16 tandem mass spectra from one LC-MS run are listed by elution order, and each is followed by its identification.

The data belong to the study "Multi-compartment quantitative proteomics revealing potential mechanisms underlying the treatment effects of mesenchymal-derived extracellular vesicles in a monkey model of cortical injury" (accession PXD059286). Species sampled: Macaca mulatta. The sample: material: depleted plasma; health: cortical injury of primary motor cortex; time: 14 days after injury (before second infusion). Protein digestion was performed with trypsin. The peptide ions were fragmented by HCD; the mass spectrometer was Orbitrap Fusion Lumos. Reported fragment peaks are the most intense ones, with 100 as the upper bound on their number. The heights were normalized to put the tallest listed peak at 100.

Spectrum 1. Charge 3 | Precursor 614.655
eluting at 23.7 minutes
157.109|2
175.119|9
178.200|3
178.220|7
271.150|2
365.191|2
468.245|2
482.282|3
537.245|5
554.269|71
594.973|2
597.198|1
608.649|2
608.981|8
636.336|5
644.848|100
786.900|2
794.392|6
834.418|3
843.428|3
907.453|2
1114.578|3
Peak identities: 175.119 [y1], 794.392 [y7], 644.848 [y11(2+)], 843.428 [y15(2+)], 271.150 [b2], 554.269 [b5], 468.245 [b8(2+)], 834.418 [b15(2+)], 157.109 [y1-H2O], 636.336 [y11-NH3(2+)], 537.245 [b5-NH3], 608.649 [precursor-H2O(3+)], 608.981 [precursor-NH3(3+)]
ID: RNPADPQRIPSNPSHR - probable
Theoretical neutral mass: 1840.9405 Da
Explained intensity: 90%

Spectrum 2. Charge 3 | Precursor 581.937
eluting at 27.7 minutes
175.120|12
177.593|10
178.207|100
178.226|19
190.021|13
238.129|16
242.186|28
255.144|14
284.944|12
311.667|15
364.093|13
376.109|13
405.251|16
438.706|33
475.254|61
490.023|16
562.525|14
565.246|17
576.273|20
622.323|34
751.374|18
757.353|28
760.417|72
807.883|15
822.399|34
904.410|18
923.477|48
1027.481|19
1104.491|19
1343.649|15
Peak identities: 475.254 [y5], 238.129 [y5(2+)], 622.323 [y6], 311.667 [y6(2+)], 751.374 [y7], 822.399 [y8], 757.353 [y15(2+)], 807.883 [y16(2+)], 1104.491 [b11-H2O]
ID: ETSSHHSGVAEFPSSGK - probable
Theoretical neutral mass: 1742.7860 Da
Explained intensity: 31%

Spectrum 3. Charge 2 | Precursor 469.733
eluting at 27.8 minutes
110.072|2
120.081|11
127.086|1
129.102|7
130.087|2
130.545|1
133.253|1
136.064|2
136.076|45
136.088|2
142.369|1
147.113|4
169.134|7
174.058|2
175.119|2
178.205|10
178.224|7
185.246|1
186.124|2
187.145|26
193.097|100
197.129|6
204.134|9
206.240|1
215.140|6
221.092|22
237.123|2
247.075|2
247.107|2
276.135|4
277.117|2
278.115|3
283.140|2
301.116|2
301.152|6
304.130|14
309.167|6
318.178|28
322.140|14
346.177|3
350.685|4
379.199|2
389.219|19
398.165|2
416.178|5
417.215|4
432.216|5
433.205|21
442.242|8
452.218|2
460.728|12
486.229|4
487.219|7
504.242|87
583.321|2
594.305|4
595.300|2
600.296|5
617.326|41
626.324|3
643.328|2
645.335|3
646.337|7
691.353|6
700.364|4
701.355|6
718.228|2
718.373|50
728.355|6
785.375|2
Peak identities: 147.113 [y1], 204.134 [y2], 318.178 [y3], 433.205 [y4], 504.242 [y5], 617.326 [y6], 309.167 [y6(2+)], 718.373 [y7], 221.092 [b2], 322.140 [b3], 129.102 [y1-H2O], 130.087 [y1-NH3], 186.124 [y2-H2O], 301.152 [y3-NH3], 416.178 [y4-NH3], 486.229 [y5-H2O], 487.219 [y5-NH3], 600.296 [y6-NH3], 700.364 [y7-H2O], 350.685 [y7-H2O(2+)], 432.216 [y8-H2O(2+)], 304.130 [b3-H2O], 417.215 [b4-H2O], 193.097 [a2], 460.728 [precursor-H2O(2+)], 187.145 [internal-TL-CO], 197.129 [internal-TL-H2O], 215.140 [internal-TL], 301.116 [internal-ADN], 136.076 [imm(Y)]
ID: GYTLADNGK - confident
Theoretical neutral mass: 937.4505 Da
Explained intensity: 78%

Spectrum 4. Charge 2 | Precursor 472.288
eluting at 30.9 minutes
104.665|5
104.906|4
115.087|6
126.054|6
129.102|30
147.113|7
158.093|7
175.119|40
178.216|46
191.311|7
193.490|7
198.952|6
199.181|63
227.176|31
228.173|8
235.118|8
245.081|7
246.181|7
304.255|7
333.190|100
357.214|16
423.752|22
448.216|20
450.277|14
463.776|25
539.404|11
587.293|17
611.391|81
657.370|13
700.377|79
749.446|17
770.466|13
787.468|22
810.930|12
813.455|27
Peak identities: 175.119 [y1], 333.190 [y3], 448.216 [y4], 227.176 [b2], 611.391 [b5], 158.093 [y1-NH3], 587.293 [y5-NH3], 700.377 [y6-NH3], 813.455 [y7-NH3], 199.181 [a2], 463.776 [precursor-NH3(2+)]
ID: LLLRDTGR - probable
Theoretical neutral mass: 942.5611 Da
Explained intensity: 62%

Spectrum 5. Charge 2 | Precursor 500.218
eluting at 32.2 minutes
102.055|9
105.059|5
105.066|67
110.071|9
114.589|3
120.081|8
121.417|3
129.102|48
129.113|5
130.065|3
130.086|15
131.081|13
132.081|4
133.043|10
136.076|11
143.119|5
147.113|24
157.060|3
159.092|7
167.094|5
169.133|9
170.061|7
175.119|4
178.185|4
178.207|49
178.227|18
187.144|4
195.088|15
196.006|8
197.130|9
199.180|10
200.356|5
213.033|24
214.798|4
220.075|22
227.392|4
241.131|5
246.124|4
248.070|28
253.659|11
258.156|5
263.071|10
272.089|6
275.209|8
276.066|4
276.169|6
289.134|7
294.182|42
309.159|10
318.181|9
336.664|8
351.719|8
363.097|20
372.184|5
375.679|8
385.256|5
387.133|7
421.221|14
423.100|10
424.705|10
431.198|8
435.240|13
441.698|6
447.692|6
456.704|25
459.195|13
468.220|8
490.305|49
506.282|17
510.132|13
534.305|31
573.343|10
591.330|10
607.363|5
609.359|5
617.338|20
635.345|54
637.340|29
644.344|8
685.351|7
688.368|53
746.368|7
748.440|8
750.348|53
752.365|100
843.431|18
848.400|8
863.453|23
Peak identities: 147.113 [y1], 294.182 [y2], 490.305 [y4], 637.340 [y5], 752.365 [y6], 456.704 [y7(2+)], 248.070 [b2], 363.097 [b3], 510.132 [b4], 129.102 [y1-H2O], 130.086 [y1-NH3], 276.169 [y2-H2O], 573.343 [y5-CH4SO], 688.368 [y6-CH4SO], 848.400 [y7-CH4SO], 424.705 [y7-CH4SO(2+)], 447.692 [y7-H2O(2+)], 220.075 [a2], 468.220 [precursor-CH4SO(2+)], 423.100 [internal-C(cam)DM(ox)], 120.081 [imm(F)], 133.043 [imm(C(cam))]
ID: SC(cam)DM(ox)PVFK - confident
Theoretical neutral mass: 998.4201 Da
Explained intensity: 42%

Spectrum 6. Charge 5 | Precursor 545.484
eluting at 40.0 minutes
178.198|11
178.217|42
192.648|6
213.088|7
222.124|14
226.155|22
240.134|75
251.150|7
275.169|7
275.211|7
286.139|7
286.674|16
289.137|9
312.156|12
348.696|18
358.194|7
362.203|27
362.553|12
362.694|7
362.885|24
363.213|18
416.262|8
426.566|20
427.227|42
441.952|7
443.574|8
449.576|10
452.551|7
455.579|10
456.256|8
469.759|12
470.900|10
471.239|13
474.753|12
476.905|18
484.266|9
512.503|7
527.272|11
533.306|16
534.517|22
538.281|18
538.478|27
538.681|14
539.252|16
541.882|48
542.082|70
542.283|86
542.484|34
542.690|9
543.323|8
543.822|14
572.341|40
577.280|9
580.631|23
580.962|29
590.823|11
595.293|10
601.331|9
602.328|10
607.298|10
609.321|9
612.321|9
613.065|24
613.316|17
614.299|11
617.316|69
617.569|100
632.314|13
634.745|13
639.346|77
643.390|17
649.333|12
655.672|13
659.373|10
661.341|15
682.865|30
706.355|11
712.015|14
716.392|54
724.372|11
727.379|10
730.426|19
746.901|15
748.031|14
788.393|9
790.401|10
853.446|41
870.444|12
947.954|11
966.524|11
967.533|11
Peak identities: 275.169 [y2], 362.203 [y3], 572.341 [y5], 286.674 [y5(2+)], 659.373 [y6], 716.392 [y7], 853.446 [y8], 427.227 [y8(2+)], 966.524 [y9], 533.306 [y10(2+)], 590.823 [y11(2+)], 639.346 [y12(2+)], 426.566 [y12(3+)], 682.865 [y13(2+)], 455.579 [y13(3+)], 746.901 [y14(2+)], 870.444 [y16(2+)], 580.631 [y16(3+)], 661.341 [y18(3+)], 790.401 [y21(3+)], 240.134 [b2-H2O], 724.372 [b6-H2O], 362.694 [b6-H2O(2+)], 527.272 [b9-H2O(2+)], 607.298 [b10-H2O(2+)], 541.882 [precursor-H2O(5+)], 542.082 [precursor-NH3(5+)], 213.088 [internal-PD], 226.155 [internal-KP], 251.150 [internal-IH], 312.156 [internal-PDV], 614.299 [internal-PKC(cam)VE], 727.379 [internal-PKC(cam)VEI], 542.283 [precursor-NH3(5+) iso1], 542.484 [precursor-NH3(5+) iso2], 580.962 [y16(3+) iso1], 967.533 [y9 iso1]
ID: EKPKC(cam)VEISC(cam)KSPDVIHGSPISQK - confident
Theoretical neutral mass: 2722.3782 Da
Explained intensity: 53%

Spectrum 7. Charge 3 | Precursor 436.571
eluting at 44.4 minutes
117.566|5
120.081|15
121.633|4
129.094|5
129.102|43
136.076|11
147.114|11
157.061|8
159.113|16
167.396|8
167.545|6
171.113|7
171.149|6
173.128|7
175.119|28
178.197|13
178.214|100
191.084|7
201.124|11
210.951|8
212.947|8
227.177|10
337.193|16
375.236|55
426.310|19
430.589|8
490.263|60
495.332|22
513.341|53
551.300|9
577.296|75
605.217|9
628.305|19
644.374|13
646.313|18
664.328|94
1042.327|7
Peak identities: 175.119 [y1], 375.236 [y3], 490.263 [y4], 577.296 [y5], 664.328 [y6], 426.310 [b4], 513.341 [b5], 646.313 [y6-H2O], 495.332 [b5-H2O], 173.128 [internal-SL-CO], 201.124 [internal-SL], 227.177 [internal-LI]
ID: KLIASMSSDSLR - confident
Theoretical neutral mass: 1306.6915 Da
Explained intensity: 56%

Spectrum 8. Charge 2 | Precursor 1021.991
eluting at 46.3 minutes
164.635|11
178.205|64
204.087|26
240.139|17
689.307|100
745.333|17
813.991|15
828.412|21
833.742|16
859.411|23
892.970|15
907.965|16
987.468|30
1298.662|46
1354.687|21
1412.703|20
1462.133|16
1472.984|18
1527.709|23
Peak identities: 689.307 [y5], 859.411 [y7], 987.468 [y8], 1298.662 [y11], 1412.703 [y12], 1527.709 [y13], 828.412 [y14(2+)], 745.333 [b6], 1354.687 [b12]
ID: C(cam)VQKDNPLTQAVPEC(cam)QR - probable
Theoretical neutral mass: 2041.9673 Da
Explained intensity: 58%

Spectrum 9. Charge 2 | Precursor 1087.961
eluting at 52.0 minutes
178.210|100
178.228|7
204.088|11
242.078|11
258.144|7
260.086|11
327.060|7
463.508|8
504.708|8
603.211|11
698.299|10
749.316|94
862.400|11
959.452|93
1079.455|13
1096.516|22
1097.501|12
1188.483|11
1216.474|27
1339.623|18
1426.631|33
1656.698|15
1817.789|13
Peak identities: 749.316 [y6], 862.400 [y7], 959.452 [y8], 1096.516 [y9], 1339.623 [y11], 260.086 [b3], 1216.474 [b11], 1426.631 [b13], 258.144 [y2-H2O], 242.078 [b3-H2O], 1188.483 [a11], 1079.455 [precursor-NH3(2+)], 603.211 [internal-PSC(cam)EE]
ID: GDSVC(cam)TESGWHPLPSC(cam)EEK - probable
Theoretical neutral mass: 2173.9045 Da
Explained intensity: 66%

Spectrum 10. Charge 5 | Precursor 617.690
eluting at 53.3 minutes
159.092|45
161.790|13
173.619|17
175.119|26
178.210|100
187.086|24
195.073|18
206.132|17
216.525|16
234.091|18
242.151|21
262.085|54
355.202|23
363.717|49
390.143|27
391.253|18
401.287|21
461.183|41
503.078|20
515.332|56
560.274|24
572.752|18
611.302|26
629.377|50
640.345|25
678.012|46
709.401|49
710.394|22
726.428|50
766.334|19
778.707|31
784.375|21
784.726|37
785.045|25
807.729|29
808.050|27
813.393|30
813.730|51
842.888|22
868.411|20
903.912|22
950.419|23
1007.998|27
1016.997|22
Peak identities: 175.119 [y1], 401.287 [y3], 515.332 [y5], 629.377 [y6], 726.428 [y7], 363.717 [y7(2+)], 678.012 [y18(3+)], 784.375 [y21(3+)], 813.393 [y22(3+)], 262.085 [b2], 390.143 [b3], 461.183 [b4], 709.401 [y7-NH3], 355.202 [y7-NH3(2+)], 1007.998 [y18-NH3(2+)], 234.091 [a2], 159.092 [imm(W)], 813.730 [y22(3+) iso1]
ID: TC(cam)QAWSSMTPHSHSRTPENYPNGGLIR - probable
Theoretical neutral mass: 3083.4090 Da
Explained intensity: 51%

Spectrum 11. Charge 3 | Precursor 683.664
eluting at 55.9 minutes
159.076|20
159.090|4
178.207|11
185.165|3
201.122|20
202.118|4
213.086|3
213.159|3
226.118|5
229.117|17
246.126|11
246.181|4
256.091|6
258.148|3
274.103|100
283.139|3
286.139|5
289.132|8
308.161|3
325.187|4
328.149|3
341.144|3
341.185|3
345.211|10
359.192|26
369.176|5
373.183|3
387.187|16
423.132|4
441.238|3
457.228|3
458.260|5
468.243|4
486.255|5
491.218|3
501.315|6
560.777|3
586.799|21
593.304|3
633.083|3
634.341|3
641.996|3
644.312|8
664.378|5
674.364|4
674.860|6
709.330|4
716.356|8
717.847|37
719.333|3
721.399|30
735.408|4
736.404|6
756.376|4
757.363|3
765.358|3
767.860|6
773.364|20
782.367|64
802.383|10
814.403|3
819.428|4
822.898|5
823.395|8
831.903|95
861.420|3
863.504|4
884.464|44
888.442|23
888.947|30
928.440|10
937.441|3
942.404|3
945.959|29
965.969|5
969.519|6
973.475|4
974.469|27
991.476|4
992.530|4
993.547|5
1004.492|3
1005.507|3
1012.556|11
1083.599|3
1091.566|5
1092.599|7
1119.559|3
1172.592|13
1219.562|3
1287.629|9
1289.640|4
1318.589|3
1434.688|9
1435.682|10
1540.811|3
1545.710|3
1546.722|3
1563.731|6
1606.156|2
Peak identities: 345.211 [y3], 501.315 [y4], 664.378 [y5], 721.399 [y6], 884.464 [y7], 1012.556 [y8], 1172.592 [y9], 586.799 [y9(2+)], 1287.629 [y10], 644.312 [y10(2+)], 1434.688 [y11], 717.847 [y11(2+)], 1563.731 [y12], 782.367 [y12(2+)], 831.903 [y13(2+)], 888.442 [y14(2+)], 945.959 [y15(2+)], 974.469 [y16(2+)], 159.076 [b2], 274.103 [b3], 387.187 [b4], 486.255 [b5], 709.330 [y11-NH3(2+)], 1545.710 [y12-H2O], 773.364 [y12-H2O(2+)], 822.898 [y13-H2O(2+)], 823.395 [y13-NH3(2+)], 937.441 [y15-NH3(2+)], 256.091 [b3-H2O], 369.176 [b4-H2O], 468.243 [b5-H2O], 359.192 [a4], 458.260 [a5], 185.165 [internal-IV-CO], 201.122 [internal-DI-CO], 213.159 [internal-IV], 229.117 [internal-DI], 286.139 [internal-GDI], 289.132 [internal-C(cam)K], 423.132 [internal-FDC(cam)], 457.228 [internal-DIVE], 491.218 [internal-VEFD], 888.947 [y14(2+) iso1], 1435.682 [y11 iso1], 1546.722 [y12-H2O iso1]
ID: TGDIVEFDC(cam)KYGYRPTK - confident
Theoretical neutral mass: 2047.9673 Da
Explained intensity: 77%

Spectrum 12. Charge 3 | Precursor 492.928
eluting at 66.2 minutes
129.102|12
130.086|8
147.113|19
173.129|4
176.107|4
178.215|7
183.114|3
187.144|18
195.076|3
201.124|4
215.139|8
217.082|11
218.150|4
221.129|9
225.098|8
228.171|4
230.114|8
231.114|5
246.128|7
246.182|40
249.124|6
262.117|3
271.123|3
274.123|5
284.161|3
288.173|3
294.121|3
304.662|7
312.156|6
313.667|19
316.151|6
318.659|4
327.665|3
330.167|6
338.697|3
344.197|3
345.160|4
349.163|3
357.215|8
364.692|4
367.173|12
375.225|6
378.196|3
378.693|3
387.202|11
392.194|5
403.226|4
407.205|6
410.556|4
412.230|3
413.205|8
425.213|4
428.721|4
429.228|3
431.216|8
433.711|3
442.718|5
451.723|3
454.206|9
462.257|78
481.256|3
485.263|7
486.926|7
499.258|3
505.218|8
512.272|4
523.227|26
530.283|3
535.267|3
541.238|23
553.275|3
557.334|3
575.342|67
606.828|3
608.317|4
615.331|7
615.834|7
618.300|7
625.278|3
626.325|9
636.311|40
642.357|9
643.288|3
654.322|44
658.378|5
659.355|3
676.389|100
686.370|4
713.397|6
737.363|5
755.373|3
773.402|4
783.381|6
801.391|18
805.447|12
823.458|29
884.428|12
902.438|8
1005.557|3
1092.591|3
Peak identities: 147.113 [y1], 246.182 [y2], 375.225 [y3], 462.257 [y4], 575.342 [y5], 288.173 [y5(2+)], 676.389 [y6], 338.697 [y6(2+)], 823.458 [y7], 412.230 [y7(2+)], 230.114 [b2], 367.173 [b3], 454.206 [b4], 541.238 [b5], 271.123 [b5(2+)], 654.322 [b6], 327.665 [b6(2+)], 801.391 [b7], 902.438 [b8], 451.723 [b8(2+)], 129.102 [y1-H2O], 130.086 [y1-NH3], 228.171 [y2-H2O], 357.215 [y3-H2O], 557.334 [y5-H2O], 658.378 [y6-H2O], 805.447 [y7-H2O], 403.226 [y7-H2O(2+)], 1005.557 [y9-H2O], 1092.591 [y10-H2O], 615.331 [y11-H2O(2+)], 349.163 [b3-H2O], 523.227 [b5-H2O], 262.117 [b5-H2O(2+)], 636.311 [b6-H2O], 318.659 [b6-H2O(2+)], 783.381 [b7-H2O], 392.194 [b7-H2O(2+)], 884.428 [b8-H2O], 442.718 [b8-H2O(2+)], 499.258 [b9-H2O(2+)], 626.325 [a6], 773.402 [a7], 486.926 [precursor-H2O(3+)], 173.129 [internal-SL-CO], 183.114 [internal-SL-H2O], 187.144 [internal-TL-CO], 201.124 [internal-SL], 215.139 [internal-TL], 217.082 [internal-SE], 221.129 [internal-FT-CO], 225.098 [internal-HS], 231.114 [internal-FT-H2O], 249.124 [internal-FT], 312.156 [internal-LSE-H2O], 316.151 [internal-SEV], 330.167 [internal-LSE], 425.213 [internal-HSSL], 431.216 [internal-TLSE], 615.834 [y11-H2O(2+) iso1]
ID: TQHSSLFTLSEVK - confident
Theoretical neutral mass: 1475.7620 Da
Explained intensity: 80%

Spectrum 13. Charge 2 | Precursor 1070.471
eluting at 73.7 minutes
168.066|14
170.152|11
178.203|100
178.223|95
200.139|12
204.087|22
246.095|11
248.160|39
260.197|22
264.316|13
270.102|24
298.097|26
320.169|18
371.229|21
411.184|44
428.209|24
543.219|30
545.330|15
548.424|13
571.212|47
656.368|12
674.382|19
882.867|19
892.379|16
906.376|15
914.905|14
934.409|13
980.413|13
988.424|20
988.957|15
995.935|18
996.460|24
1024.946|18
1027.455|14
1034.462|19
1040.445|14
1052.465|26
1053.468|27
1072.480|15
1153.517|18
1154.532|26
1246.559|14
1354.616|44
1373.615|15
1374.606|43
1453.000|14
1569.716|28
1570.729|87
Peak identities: 248.160 [y2], 1052.465 [y9], 1153.517 [y10], 1373.615 [y12], 1569.716 [y14], 411.184 [b3], 571.212 [b4], 1034.462 [y9-H2O], 988.424 [b17-H2O(2+)], 543.219 [a4], 1053.468 [y9 iso1]
ID: LC(cam)HC(cam)PVGYTGPFC(cam)DLDTK - probable
Theoretical neutral mass: 2138.9224 Da
Explained intensity: 26%

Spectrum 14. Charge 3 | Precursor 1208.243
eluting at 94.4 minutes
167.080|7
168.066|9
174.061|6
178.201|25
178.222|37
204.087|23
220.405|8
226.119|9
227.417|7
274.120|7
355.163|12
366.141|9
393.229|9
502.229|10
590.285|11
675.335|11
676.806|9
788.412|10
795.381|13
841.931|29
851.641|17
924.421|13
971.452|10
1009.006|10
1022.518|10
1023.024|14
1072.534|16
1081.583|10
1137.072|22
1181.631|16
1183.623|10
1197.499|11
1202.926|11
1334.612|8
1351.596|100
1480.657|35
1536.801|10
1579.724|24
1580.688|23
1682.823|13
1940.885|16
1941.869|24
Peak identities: 393.229 [y3], 795.381 [y6], 924.421 [y7], 1351.596 [y11], 1480.657 [y12], 1579.724 [y13], 1940.885 [y16], 675.335 [b6], 788.412 [b7], 1181.631 [b10], 1682.823 [b14], 841.931 [b14(2+)], 1022.518 [b17(2+)], 226.119 [internal-QP], 274.120 [internal-LC(cam)], 355.163 [internal-PQE], 502.229 [internal-PQEF], 590.285 [internal-PTYVE], 1023.024 [b17(2+) iso1]
ID: KLC(cam)MAALKHQPQEFPTYVEPTNDEIC(cam)EAFR - probable
Theoretical neutral mass: 3621.7054 Da
Explained intensity: 53%

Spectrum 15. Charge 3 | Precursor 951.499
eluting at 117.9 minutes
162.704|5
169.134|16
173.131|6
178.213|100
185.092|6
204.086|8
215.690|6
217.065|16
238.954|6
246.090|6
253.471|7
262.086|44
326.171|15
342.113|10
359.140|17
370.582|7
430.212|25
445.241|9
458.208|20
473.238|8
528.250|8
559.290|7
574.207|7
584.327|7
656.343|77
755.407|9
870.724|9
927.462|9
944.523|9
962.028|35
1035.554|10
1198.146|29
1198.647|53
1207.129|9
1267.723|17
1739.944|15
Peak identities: 559.290 [y4], 656.343 [y5], 755.407 [y6], 962.028 [y16(2+)], 1035.554 [y17(2+)], 1198.146 [y20(2+)], 262.086 [b2], 359.140 [b3], 458.208 [b4], 342.113 [b3-NH3], 430.212 [a4], 326.171 [internal-PDL], 473.238 [internal-PDLF], 1198.647 [y20(2+) iso1]
ID: M(ox)NPVPDLFPPNFKSQLQKVPPEWK - probable
Theoretical neutral mass: 2851.4731 Da
Explained intensity: 56%

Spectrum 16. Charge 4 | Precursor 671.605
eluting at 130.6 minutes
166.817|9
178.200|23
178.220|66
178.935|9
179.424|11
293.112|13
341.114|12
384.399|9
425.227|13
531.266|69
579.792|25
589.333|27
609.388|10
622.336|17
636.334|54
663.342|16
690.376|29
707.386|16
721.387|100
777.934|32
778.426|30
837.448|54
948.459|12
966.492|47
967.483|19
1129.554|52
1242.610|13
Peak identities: 589.333 [y5], 690.376 [y6], 837.448 [y7], 966.492 [y8], 1129.554 [y9], 531.266 [b9(2+)], 579.792 [b10(2+)], 636.334 [b11(2+)], 721.387 [b13(2+)], 777.934 [b14(2+)], 663.342 [b12-NH3(2+)], 293.112 [internal-YE]
ID: NTHRHSITNPLAVLYEFTSQNIK - probable
Theoretical neutral mass: 2682.3878 Da
Explained intensity: 66%